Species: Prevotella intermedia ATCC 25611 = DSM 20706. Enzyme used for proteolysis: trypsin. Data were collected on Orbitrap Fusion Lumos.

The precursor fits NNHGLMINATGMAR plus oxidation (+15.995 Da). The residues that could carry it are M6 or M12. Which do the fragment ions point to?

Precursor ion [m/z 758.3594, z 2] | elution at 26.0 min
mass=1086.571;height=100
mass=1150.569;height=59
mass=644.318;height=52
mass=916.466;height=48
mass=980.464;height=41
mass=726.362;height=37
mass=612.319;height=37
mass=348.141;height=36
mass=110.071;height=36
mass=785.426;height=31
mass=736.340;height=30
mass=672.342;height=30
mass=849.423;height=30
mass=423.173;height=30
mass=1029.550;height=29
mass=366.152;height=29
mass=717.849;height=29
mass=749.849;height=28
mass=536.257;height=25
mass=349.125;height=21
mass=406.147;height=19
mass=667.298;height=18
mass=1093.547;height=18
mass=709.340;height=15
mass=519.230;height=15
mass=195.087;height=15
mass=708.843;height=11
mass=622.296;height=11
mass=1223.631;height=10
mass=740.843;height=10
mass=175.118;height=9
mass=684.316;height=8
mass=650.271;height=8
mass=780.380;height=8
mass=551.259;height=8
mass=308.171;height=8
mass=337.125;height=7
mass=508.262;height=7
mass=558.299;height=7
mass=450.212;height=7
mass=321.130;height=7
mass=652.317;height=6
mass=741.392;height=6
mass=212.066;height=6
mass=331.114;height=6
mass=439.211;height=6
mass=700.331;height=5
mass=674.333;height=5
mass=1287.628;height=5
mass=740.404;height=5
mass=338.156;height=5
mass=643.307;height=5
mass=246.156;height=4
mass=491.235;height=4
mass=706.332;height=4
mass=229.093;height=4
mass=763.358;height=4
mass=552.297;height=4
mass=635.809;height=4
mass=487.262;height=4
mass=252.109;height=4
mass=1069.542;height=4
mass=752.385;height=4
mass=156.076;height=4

Evidence: b6 at 667.298, y7 at 736.340 and y8 at 849.423. Fits M12. Does not fit M6. The site turns out to be M12: NNHGLMINATGM(ox)AR.

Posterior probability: 0.99
Assigned peaks: 110.071 imm H, 175.118 y1, 195.087 int HG, 212.066 b2-17, 229.093 b2, 246.156 y2, 252.109 int NH, 308.171 int HGL, 338.156 a3, 348.141 b3-18, 349.125 b3-17, 366.152 b3, 406.147 b4-17, 423.173 b4, 439.211 int HGLM, 450.212 y4, 487.262 y5-64, 508.262 a5, 519.230 b5-17, 536.257 b5, 551.259 y5, 558.299 y6-64, 612.319 y12-64^2, 622.296 y6, 635.809 y12-17^2, 644.318 y12^2, 650.271 b6-17, 667.298 b6, 672.342 y7-64, 726.362 precursor-64^2, 736.340 y7, 749.849 precursor-17^2, 752.385 a7, 763.358 b7-17, 780.380 b7, 785.426 y8-64, 849.423 y8, 916.466 y9-64, 980.464 y9, 1029.550 y10-64, 1086.571 y11-64, 1093.547 y10, 1150.569 y11, 1223.631 y12-64, 1287.628 y12